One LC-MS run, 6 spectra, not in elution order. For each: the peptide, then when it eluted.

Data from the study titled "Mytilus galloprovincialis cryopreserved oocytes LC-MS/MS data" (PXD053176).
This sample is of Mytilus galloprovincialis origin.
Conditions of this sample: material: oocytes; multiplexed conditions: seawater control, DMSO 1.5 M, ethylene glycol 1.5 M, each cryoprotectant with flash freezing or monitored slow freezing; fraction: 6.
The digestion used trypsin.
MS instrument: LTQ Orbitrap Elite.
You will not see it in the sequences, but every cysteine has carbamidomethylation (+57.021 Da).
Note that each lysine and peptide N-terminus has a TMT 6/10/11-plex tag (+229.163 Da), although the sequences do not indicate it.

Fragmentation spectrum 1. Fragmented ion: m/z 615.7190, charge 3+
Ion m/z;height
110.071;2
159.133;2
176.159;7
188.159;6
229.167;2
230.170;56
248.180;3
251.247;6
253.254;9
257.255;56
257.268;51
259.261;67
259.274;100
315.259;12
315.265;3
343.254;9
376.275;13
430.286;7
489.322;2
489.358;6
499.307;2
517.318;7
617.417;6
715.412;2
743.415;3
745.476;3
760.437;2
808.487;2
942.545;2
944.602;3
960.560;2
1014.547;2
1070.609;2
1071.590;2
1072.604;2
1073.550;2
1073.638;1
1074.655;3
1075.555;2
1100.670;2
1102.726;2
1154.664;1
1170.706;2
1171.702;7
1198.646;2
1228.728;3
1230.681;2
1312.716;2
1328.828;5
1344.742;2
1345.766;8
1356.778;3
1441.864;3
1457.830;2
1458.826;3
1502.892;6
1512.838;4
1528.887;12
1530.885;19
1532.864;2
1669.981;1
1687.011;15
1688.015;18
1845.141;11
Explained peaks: 376.275 y1 +K, 489.358 y2 +L, 617.417 y3 +Q, 745.476 y4 +Q, 1102.726 y5 +K, 1328.828 y7 +PE, 1502.892 y9 +SS, 343.254 b1 +I, 430.286 b2 +S, 517.318 b3 +S, 743.415 b5 +PE, 1100.670 b6 +K, 1228.728 b7 +Q, 1356.778 b8 +Q, 499.307 b3-H2O, 315.259 a1, 489.322 a3, 1845.141 precursor, 230.170 whole tag
Candidate: ISSPEKQQLK, confident, 99%
tR = 80.8 min

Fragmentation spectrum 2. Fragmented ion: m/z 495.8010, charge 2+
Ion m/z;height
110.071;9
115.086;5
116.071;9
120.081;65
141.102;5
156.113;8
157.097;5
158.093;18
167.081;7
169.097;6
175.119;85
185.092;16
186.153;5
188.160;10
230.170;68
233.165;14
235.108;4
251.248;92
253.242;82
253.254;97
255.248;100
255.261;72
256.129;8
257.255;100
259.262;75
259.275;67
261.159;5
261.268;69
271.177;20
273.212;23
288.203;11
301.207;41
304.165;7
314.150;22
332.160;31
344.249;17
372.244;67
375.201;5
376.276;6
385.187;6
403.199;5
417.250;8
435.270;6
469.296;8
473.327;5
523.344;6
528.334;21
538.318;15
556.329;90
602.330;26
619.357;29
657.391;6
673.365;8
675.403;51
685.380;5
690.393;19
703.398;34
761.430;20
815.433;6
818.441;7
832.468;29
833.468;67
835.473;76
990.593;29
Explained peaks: 175.119 y1 +R, 288.203 y2 +I, 435.270 y3 +F, 619.357 y5 +PS, 690.393 y6 +A, 301.207 b1 +A, 372.244 b2 +A, 469.296 b3 +P, 556.329 b4 +S, 703.398 b5 +F, 158.093 y1-NH3, 271.177 y2-NH3, 602.330 y5-NH3, 673.365 y6-NH3, 538.318 b4-H2O, 685.380 b5-H2O, 273.212 a1, 344.249 a2, 528.334 a4, 675.403 a5, 990.593 precursor, 256.129 internal-APS, 314.150 internal-PSF-H2O, 332.160 internal-PSF, 403.199 internal-APSF, 120.081 imm. F, 230.170 whole tag
Candidate: AAPSFIR, confident, 99%
tR = 85.9 min

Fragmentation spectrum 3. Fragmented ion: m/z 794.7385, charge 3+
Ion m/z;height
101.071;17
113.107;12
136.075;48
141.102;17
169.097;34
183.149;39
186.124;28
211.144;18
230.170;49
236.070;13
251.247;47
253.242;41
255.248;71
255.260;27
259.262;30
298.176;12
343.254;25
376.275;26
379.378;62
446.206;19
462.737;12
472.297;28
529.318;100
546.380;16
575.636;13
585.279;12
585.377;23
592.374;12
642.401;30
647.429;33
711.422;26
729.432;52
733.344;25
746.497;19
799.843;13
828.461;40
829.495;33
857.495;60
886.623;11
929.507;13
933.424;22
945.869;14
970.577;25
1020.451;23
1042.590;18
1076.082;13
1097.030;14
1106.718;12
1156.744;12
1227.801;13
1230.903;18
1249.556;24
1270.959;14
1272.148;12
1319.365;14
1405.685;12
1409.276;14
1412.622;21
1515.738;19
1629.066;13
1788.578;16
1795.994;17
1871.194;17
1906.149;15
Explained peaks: 236.070 y2 +GC, 446.206 y4 +PL, 733.344 y6 +MR, 933.424 y8 +AE, 1020.451 y9 +S, 1249.556 y11 +TQ, 1412.622 y12 +Y, 343.254 b1 +I, 529.318 b3 +AD, 642.401 b4 +I, 729.432 b5 +S, 857.495 b6 +Q, 970.577 b7 +I, 585.279 y5-NH3, 711.422 b5-H2O, 829.495 a6, 101.071 imm. Q, 136.075 imm. Y, 230.170 whole tag
Candidate: IADISQIYTQSAEMRPLGC, confident, 99%
tR = 166.0 min

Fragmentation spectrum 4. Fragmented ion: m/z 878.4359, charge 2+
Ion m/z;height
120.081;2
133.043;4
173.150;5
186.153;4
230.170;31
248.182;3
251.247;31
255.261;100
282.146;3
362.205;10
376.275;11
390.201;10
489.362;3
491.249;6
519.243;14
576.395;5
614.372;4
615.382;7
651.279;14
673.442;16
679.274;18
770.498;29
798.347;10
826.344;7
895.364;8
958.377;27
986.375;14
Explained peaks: 376.275 y1 +K, 489.362 y2 +L, 576.395 y3 +S, 673.442 y4 +P, 770.498 y5 +P, 390.201 b1 +C, 519.243 b2 +E, 679.274 b3 +C, 826.344 b4 +F, 986.375 b5 +C, 362.205 a1, 491.249 a2, 651.279 a3, 798.347 a4, 958.377 a5, 282.146 internal-PPS, 120.081 imm. F, 133.043 imm. C(cam), 230.170 whole tag
Candidate: CECFCPPSLK, confident, 99%
tR = 113.2 min

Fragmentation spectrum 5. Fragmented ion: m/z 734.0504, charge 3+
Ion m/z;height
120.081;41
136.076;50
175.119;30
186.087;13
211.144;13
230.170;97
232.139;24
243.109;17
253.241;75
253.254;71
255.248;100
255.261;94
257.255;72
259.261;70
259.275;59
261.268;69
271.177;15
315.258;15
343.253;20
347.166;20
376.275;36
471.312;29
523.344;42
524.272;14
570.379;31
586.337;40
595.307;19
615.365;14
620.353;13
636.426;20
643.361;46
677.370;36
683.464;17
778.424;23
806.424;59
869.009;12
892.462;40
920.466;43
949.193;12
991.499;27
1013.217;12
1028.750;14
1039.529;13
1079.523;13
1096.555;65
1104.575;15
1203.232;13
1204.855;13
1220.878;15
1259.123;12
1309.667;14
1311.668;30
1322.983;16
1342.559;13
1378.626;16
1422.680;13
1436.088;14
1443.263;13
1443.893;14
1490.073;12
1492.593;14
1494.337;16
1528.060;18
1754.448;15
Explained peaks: 175.119 y1 +R, 620.353 y5, 677.370 y6 +G, 892.462 y8 +SQ, 1039.529 y9 +F, 1096.555 y10 +G, 343.253 b1 +L, 471.312 b2 +Q, 586.337 b3 +N(deam), 643.361 b4 +G, 806.424 b5 +Y, 920.466 b6 +N, 991.499 b7 +A, 271.177 y2-NH3, 1079.523 y10-NH3, 315.258 a1, 615.365 a4, 778.424 a5, 243.109 internal-QGG, 120.081 imm. F, 136.076 imm. Y, 230.170 whole tag
Candidate: LQN(deam)GYNAIGFSQGGQFLR, confident, 99%
tR = 150.4 min

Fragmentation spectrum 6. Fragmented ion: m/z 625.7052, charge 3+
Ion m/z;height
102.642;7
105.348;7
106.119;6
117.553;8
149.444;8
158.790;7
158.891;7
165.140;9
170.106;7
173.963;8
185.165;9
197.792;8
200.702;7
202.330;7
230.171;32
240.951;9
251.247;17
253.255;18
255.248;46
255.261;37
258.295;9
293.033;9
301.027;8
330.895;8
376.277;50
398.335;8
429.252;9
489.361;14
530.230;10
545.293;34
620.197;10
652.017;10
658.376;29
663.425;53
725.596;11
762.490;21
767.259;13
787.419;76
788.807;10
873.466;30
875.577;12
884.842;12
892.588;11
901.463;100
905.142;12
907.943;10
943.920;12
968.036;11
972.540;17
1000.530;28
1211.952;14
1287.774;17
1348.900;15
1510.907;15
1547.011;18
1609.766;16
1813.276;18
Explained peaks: 376.277 y1 +K, 489.361 y2 +I, 663.425 y4 +SS, 762.490 y5 +V, 875.577 y6 +L, 545.293 b2 +WE, 658.376 b3 +I, 787.419 b4 +E, 901.463 b5 +N, 1000.530 b6 +V, 873.466 a5, 972.540 a6, 230.171 whole tag
Candidate: WEIENVLVSSIK, confident, 99%
tR = 177.3 min